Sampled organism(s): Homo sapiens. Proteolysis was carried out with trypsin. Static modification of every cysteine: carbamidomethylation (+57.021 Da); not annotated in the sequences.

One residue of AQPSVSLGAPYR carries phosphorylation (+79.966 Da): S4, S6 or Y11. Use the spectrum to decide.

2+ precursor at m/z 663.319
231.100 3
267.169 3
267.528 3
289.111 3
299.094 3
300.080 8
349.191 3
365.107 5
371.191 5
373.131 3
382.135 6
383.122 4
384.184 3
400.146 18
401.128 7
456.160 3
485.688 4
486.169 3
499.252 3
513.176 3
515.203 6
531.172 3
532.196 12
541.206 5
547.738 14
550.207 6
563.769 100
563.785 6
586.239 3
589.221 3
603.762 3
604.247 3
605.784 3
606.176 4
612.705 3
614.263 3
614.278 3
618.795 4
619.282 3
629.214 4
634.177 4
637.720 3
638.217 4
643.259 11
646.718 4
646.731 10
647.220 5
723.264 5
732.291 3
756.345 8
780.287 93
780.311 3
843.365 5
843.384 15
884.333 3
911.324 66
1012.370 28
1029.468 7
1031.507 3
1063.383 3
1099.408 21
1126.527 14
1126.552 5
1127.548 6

AQPSVSLGAPY[Phospho]R, modified at Y11. y3 at 515.203, y5 at 643.259 and y6 at 756.345 can be matched with the modification on Y11, but not with it on S6. What is seen for y5 at 643.259, y6 at 756.345 and y7 at 843.384 fits Y11 and does not fit S4.

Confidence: 0.99
Marked peaks: 371.19 internal PSVS, 384.18 b4, 401.13 y2-17, 515.20 y3, 563.77 y10^2, 586.24 y4, 618.80 y11-18^2, 619.28 y11-17^2, 643.26 y5, 756.35 y6, 843.38 y7, 1029.47 y9, 1126.53 y10